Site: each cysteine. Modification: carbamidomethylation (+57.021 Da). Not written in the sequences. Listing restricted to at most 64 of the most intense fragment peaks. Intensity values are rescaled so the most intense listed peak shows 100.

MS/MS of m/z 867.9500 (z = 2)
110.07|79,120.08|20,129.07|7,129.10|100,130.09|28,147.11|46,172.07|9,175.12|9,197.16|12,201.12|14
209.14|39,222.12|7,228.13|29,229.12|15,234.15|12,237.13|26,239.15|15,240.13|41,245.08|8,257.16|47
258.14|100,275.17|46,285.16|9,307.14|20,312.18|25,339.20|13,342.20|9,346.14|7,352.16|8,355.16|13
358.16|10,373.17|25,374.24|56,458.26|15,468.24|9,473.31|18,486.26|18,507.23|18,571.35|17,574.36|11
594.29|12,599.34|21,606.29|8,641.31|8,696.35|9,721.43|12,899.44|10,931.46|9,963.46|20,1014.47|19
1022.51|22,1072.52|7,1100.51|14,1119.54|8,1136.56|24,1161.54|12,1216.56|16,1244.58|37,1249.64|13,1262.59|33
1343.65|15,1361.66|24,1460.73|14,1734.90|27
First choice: KEDLLNGEDFTVVQK (almost certain)
Modifications: none | Calculated monoisotopic mass: 1733.8836 Da | Precursor mass error: +1.1 ppm | Explained intensity: 72% | Precursor neutral mass: 1733.885 Da
Explained peaks: immonium F = 120.08, y(1)-H2O = 129.10, y(1)-NH3 = 130.09, y(1) = 147.11, internal-NG = 172.07, internal-TV = 201.12, internal-LN = 228.13, internal-DL = 229.12, b(2)-H2O = 240.13, internal-ED = 245.08, y(2)-H2O = 257.16, b(2) = 258.14, y(2) = 275.17, internal-LNG = 285.16, internal-DLL = 342.20, b(3)-H2O = 355.16, internal-EDL = 358.16, b(3) = 373.17, y(3) = 374.24, a(4) = 458.26, b(4)-H2O = 468.24, y(4) = 473.31, b(4) = 486.26, a(5) = 571.35, y(5) = 574.36, b(5) = 599.34, b(6)-NH3 = 696.35, y(6) = 721.43, b(8) = 899.44, b(9) = 1014.47, y(9) = 1022.51, y(10)-NH3 = 1119.54, y(10) = 1136.56, b(10) = 1161.54, b(11)-H2O = 1244.58, y(11) = 1249.64, b(11) = 1262.59, b(12)-H2O = 1343.65, b(12) = 1361.66, b(13) = 1460.73, precursor = 1734.90

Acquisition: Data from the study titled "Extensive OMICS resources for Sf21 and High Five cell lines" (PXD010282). Species listed for the study: Spodoptera frugiperda and Trichoplusia ni. Sample details: strain: Sf21; material: cells; extract: tryptic peptides, high pH reversed-phase prefractionated; method: MaxQuant Andromeda peak list, HCD FTMS. Protease used: trypsin. The peak lists were processed by MaxQuant, which moves fragments of known charge to their 1+ m/z.